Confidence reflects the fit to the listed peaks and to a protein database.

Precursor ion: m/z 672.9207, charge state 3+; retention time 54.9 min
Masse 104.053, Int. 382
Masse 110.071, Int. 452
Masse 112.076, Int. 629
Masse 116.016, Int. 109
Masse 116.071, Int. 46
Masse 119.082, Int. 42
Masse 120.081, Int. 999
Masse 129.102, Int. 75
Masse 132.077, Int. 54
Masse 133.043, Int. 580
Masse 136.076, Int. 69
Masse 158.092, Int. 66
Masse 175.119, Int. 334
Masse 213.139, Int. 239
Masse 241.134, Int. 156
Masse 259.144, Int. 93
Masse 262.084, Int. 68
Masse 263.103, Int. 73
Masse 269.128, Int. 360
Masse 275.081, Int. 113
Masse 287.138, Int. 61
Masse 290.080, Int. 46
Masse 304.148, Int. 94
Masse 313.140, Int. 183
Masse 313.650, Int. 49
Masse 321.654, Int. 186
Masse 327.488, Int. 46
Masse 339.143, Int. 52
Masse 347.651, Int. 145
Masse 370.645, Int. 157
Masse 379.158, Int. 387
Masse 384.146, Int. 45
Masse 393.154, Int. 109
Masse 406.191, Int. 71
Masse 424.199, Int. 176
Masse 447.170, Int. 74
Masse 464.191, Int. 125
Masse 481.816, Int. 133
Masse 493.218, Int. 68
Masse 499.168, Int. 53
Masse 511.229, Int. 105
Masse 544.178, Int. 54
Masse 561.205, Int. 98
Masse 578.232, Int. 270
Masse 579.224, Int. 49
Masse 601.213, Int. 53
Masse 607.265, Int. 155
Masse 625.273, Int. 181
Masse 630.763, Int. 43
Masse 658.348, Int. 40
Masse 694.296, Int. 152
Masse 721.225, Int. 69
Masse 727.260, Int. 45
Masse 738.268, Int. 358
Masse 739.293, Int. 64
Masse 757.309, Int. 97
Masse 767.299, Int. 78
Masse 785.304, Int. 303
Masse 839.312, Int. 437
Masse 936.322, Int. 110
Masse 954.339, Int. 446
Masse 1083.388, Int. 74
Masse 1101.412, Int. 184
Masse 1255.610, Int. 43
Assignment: (+42.01)-PFHSNC(+57.02)MFDTC(+57.02)NC(+57.02)ER [99%]
Mods: acetylation on the N-terminus, carbamidomethylation on C6, carbamidomethylation on C11 and carbamidomethylation on C13 | Calculated monoisotopic mass: 2015.7383 Da | Precursor mass error: +1.0 ppm | Share of listed intensity explained: 76% | Observed mass: 2015.740 Da | Residues the ladder does not order: P1-F2, C13-E14
Identified fragments: 104.053: immonium M, 110.071: immonium H, 112.076: a1, 120.081: immonium F, 133.043: immonium C(cam), 158.092: y1-17, 175.119: y1, 259.144: a2, 262.084: int TC(+57.02), 263.103: int FD, 269.128: b2-18, 275.081: int NC(+57.02), 287.138: b2, 290.080: int C(+57.02)E, 313.140: b5(2+), 339.143: int HSN, 384.146: b6-18(2+), 393.154: b6(2+), 406.191: b3-18, 424.199: b3, 447.170: y3-17, 464.191: y3, 493.218: b4-18, 499.168: int HSNC(+57.02), 511.229: b4, 561.205: y4-17, 578.232: y4, 607.265: b5-18, 625.273: b5, 738.268: y5, 757.309: a6, 767.299: b6-18, 785.304: b6, 839.312: y6, 936.322: y7-18, 954.339: y7, 1083.388: y8-18, 1101.412: y8

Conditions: The biological material was derived from Homo sapiens. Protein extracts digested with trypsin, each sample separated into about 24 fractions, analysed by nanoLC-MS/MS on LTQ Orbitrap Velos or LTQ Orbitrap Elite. Protein cleavage by trypsin. Frag. method: HCD.